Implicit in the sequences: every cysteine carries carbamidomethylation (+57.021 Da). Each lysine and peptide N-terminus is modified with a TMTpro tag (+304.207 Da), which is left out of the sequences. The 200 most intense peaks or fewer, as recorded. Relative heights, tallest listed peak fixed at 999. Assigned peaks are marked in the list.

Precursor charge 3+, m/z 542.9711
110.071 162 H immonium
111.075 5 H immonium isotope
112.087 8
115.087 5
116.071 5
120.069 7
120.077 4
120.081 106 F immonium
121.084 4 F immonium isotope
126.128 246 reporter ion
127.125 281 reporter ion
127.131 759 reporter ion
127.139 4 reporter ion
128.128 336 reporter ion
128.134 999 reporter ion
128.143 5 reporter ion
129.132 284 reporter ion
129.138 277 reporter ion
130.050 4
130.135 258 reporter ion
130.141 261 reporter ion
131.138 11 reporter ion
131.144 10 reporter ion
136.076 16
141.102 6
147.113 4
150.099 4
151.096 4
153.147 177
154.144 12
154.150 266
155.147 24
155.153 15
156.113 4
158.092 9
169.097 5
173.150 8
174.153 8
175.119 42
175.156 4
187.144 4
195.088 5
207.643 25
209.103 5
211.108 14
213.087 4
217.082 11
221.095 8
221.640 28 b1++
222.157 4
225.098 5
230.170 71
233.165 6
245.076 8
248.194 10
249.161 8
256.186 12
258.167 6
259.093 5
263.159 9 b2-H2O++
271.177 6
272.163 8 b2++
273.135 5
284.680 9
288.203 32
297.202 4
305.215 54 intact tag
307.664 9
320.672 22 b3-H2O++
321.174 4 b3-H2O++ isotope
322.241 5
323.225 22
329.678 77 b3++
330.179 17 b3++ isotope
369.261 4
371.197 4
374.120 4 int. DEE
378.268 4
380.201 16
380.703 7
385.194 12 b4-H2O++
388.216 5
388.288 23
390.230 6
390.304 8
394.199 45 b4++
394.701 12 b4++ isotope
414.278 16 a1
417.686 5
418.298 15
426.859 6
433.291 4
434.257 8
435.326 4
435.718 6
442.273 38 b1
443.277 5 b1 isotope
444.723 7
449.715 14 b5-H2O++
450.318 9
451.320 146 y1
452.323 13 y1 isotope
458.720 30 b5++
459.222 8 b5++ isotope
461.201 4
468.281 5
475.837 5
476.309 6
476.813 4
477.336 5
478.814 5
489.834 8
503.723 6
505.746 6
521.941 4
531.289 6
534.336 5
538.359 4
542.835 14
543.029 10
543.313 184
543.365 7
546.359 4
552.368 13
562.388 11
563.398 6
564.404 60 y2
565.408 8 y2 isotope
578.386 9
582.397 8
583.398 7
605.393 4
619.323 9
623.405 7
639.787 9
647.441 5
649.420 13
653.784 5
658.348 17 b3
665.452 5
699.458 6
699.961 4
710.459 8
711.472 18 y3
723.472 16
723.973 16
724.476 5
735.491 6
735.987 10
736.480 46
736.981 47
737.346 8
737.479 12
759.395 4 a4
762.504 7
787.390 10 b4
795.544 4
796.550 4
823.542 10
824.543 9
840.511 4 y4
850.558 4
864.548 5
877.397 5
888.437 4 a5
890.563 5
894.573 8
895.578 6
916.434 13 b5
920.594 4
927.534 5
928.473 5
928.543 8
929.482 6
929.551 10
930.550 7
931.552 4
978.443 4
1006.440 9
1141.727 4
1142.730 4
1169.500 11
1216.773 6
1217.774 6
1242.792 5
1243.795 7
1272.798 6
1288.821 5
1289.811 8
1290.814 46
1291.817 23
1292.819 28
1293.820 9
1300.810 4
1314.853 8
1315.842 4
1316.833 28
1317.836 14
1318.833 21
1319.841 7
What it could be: {"HTDEEFLK": "99%"}
Modified residues: only the fixed ones; Theoretical neutral mass: 1625.8910 Da; Precursor error: +0.3 ppm; Explained intensity: 70%; Bond coverage: 7 of 7; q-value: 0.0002; Protein match: Integrin-linked kinase-associated serine/threonine phosphatase 2C (ILKAP, Q9H0C8)

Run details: This one is from Homo sapiens. Protein digestion was performed with trypsin. Acquired on Orbitrap Exploris 480 with HCD.